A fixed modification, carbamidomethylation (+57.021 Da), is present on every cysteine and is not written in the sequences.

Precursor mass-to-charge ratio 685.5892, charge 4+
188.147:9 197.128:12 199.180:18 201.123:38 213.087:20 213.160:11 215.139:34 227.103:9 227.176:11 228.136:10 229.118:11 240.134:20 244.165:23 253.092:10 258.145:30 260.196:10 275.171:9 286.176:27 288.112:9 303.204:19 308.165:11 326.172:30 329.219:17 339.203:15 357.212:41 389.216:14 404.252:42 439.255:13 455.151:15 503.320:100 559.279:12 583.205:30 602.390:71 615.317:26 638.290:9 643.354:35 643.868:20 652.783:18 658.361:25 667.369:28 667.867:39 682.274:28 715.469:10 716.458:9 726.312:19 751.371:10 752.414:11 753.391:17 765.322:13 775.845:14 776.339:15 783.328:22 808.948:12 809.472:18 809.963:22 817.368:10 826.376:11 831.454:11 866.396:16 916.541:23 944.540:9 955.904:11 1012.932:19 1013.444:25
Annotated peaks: internal-VTG-H2O (240.134), internal-VTG (258.145), y3-NH3 (286.176), y3 (303.204), internal-VVTG (357.212), y4 (404.252), b4 (455.151), y5 (503.320), b5 (583.205), y6 (602.390), b12++ (652.783), b6 (682.274), y7 (715.469), b13++ (726.312), b7-H2O (765.322), b14++ (775.845), b7 (783.328), b15-H2O++ (817.368), b15++ (826.376), b18++ (955.904), b19++ (1012.932)
ID: DDSHQVTPDATHFVTSDGNLVVTGVK - 0.99
Mods: none | Precursor error: +4.7 ppm | Share of listed intensity explained: 44% | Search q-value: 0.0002 | Taxon: Caenorhabditis elegans | Order not fixed by the main ion series: D1-H4, P8-H12, S16-G18, G24-K26

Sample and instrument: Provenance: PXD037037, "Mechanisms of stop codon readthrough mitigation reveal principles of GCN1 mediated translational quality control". The study covers Caenorhabditis elegans and Homo sapiens. The protein sample was treated with trypsin for digestion. Spectra were acquired by HCD fragmentation; the instrument was Q Exactive HF.